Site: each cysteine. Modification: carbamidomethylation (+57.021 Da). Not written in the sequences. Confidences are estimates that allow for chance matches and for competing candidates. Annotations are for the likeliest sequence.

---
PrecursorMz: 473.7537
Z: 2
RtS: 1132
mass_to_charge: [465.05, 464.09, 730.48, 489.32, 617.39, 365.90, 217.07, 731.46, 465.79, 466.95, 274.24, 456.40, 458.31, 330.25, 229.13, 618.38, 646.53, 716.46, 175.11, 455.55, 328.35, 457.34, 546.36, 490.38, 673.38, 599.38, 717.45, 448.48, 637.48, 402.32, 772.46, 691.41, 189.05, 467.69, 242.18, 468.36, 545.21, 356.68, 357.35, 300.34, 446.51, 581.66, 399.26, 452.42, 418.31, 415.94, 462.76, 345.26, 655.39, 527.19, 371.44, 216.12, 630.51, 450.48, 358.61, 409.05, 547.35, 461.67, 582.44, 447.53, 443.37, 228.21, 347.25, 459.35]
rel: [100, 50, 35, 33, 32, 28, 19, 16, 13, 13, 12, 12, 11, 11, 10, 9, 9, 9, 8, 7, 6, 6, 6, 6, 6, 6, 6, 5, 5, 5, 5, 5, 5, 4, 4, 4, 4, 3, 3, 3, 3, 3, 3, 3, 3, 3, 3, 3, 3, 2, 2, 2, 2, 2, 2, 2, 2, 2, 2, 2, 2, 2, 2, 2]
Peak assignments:
y1 175.11
a2 189.05
b2 217.07
y2 274.24
b3 330.25
y6²⁺ 365.90
y3 402.32
b4 458.31
b4 13C 459.35
precursor-H2O²⁺ 465.05
y4 489.32
y4 13C 490.38
b5 545.21
y5-H2O 599.38
y5 617.39
y5 13C 618.38
b6-H2O 655.39
b6 673.38
y6 730.48
y6 13C 731.46
b7 772.46
Possible peptides:
  SELQSQVR | near certain, 99%
Mods: none | Elemental formula: C38H67N13O15 | Calculated monoisotopic mass: 945.4880 Da | Precursor mass error: +5.2 ppm | Bond coverage: 6 of 7 | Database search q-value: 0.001 | Protein's organism: Homo sapiens | Termini: one end was not made by the enzyme | Residues the ladder does not order: S1-E2

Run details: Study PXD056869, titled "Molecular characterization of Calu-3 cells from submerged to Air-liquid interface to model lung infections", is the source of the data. Sample origin: Homo sapiens. Experimental condition: strain: Calu-3; material: lung epithelial cells. The protease used was trypsin. For these measurements the instrument was LTQ Orbitrap Velos and fragmentation was done by CID. The fragment scans are low resolution (about ±0.5 m/z).